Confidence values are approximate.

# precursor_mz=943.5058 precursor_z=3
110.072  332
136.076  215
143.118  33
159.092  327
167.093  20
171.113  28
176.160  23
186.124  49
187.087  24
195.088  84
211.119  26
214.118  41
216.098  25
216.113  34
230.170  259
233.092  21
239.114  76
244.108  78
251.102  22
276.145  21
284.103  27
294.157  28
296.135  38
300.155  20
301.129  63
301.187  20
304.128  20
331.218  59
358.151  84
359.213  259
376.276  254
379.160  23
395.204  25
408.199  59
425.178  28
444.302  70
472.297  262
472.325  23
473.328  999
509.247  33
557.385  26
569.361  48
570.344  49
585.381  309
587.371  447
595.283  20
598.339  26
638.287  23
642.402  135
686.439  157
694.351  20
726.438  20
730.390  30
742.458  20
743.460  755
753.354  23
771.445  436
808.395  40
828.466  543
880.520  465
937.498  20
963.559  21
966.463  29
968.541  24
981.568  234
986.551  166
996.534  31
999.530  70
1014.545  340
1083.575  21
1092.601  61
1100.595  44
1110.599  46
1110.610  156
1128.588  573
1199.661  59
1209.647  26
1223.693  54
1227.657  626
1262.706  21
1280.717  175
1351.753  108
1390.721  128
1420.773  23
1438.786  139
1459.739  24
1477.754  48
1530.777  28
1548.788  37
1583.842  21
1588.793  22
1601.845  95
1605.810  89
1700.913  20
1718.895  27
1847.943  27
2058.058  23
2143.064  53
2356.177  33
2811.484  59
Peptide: (tmt)-EILGEGWNVYSAGIETHGVNPK(tmt) 99%
Calculated mass: 2827.4910 Da
Share of listed intensity explained: 94%
Protein match: Arsenate reductase (arsC, P0A006)
Position in protein: 26-47
Neutral mass: 2827.496 Da
Peak identities:
110.072 → imm(H)
136.076 → imm(Y)
143.118 → int(LG-CO)
159.092 → imm(W)
167.093 → int(HG-CO)
171.113 → int(LG)
186.124 → int(NV-CO)
195.088 → int(HG)
211.119 → int(TH-CO)
214.118 → int(NV)
216.098 → int(SAG)
216.113 → int(GW-CO)
230.170 → cleaved tag
233.092 → int(YS-H2O)
239.114 → int(TH)
244.108 → int(GW)
251.102 → int(YS)
294.157 → int(HGV)
296.135 → int(THG)
300.155 → int(LGE)
301.129 → int(WN)
331.218 → a1
358.151 → int(GWN)
359.213 → b1
376.276 → y1
379.160 → int(YSAG)
395.204 → int(THGV)
408.199 → int(HGVN)
425.178 → int(ETHG)
444.302 → a2
472.297 → b2
473.328 → y2
557.385 → a3
569.361 → y3-H2O
570.344 → y3-NH3
585.381 → b3
587.371 → y3
642.402 → b4
686.439 → y4
726.438 → y5-NH3
743.460 → y5
771.445 → b5
828.466 → b6
880.520 → y6
937.498 → parent-H2O+++
963.559 → y7-H2O
981.568 → y7
986.551 → a7
996.534 → b7-H2O
1014.545 → b7
1092.601 → y8-H2O
1100.595 → a8
1110.610 → y8
1128.588 → b8
1199.661 → a9
1209.647 → b9-H2O
1223.693 → y9
1227.657 → b9
1262.706 → y10-H2O
1280.717 → y10
1351.753 → y11
1390.721 → b10
1420.773 → y12-H2O
1438.786 → y12
1459.739 → b11-H2O
1477.754 → b11
1530.777 → b12-H2O
1548.788 → b12
1583.842 → y13-H2O
1588.793 → b13-NH3
1601.845 → y13
1605.810 → b13
1700.913 → y14
1718.895 → b14
1847.943 → b15
2058.058 → y17
2143.064 → b18
2356.177 → b20

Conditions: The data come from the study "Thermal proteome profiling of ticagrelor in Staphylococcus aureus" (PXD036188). This sample is of Staphylococcus aureus origin. Conditions of this sample: tmt mix: ticagrelor doses and temperatures (2D thermal proteome profiling). The peptides come from proteins digested with trypsin. Mass spectrometer used: Q Exactive.